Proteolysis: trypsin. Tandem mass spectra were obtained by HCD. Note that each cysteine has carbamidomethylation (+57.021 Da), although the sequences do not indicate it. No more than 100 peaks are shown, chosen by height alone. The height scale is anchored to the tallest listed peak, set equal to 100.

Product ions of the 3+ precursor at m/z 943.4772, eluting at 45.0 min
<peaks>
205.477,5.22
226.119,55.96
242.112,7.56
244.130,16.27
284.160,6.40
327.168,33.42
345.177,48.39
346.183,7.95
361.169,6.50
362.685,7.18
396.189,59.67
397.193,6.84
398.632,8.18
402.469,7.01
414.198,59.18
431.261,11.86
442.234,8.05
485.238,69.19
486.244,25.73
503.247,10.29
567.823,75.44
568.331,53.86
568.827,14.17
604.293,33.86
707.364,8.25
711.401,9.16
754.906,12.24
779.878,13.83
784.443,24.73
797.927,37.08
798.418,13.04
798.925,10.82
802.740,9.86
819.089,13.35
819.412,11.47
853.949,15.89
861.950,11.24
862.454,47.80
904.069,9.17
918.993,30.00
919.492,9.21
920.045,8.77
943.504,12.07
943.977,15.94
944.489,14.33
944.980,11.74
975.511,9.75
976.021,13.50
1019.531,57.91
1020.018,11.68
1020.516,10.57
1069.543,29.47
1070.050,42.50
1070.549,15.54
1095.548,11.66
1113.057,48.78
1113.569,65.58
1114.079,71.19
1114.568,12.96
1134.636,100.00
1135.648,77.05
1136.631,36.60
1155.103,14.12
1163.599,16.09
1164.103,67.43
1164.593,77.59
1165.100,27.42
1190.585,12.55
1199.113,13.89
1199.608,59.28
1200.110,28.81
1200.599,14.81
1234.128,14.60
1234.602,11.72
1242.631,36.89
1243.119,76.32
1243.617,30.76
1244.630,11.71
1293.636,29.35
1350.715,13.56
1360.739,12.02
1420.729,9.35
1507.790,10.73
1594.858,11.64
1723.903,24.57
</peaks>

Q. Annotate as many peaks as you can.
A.
m/z 431.261: y4
m/z 784.443: y7 +PQQ
m/z 1134.636: y10 +PPR
m/z 567.823: y10^2
m/z 1507.790: y14
m/z 1594.858: y15 +S
m/z 797.927: y15^2
m/z 861.950: y16^2 +Q
m/z 975.511: y18^2 +NI
m/z 1069.543: y20^2 +TS
m/z 1113.057: y21^2 +S
m/z 1163.599: y22^2 +T
m/z 1199.113: y23^2 +A
m/z 1242.631: y24^2 +S
m/z 244.130: b2 +(carb)-SL
m/z 345.177: b3 +T
m/z 503.247: b5 +SA
m/z 604.293: b6 +T
m/z 1234.602: b12
m/z 1199.608: b23^2
m/z 1234.128: y24-NH3^2
m/z 226.119: b2-H2O
m/z 327.168: b3-H2O
m/z 414.198: b4-H2O
m/z 485.238: b5-H2O
m/z 1190.585: b23-H2O^2
m/z 346.183: b3 isotope
m/z 486.244: b5-H2O isotope
m/z 976.021: y18^2 isotope
m/z 1070.050: y20^2 isotope
m/z 1070.549: y20^2 2nd isotope
m/z 1135.648: y10 isotope
m/z 1200.110: b23^2 isotope

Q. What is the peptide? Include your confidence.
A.
  (carb)-SLTSATSTSNIQSSASQPPRPQQGQVK - 0.99

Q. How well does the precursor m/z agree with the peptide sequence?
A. The m/z should be 943.4760 in theory, so the error is +1.3 ppm.

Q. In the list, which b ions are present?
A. b2, b3, b5, b6, b12 and b23.

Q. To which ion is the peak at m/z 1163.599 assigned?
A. What appears at m/z 1163.599 is y22^2, namely the last 22 residues (TSTSNIQSSASQPPRPQQGQVK), charge 2+.

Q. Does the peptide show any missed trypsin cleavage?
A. Missed sites: 0.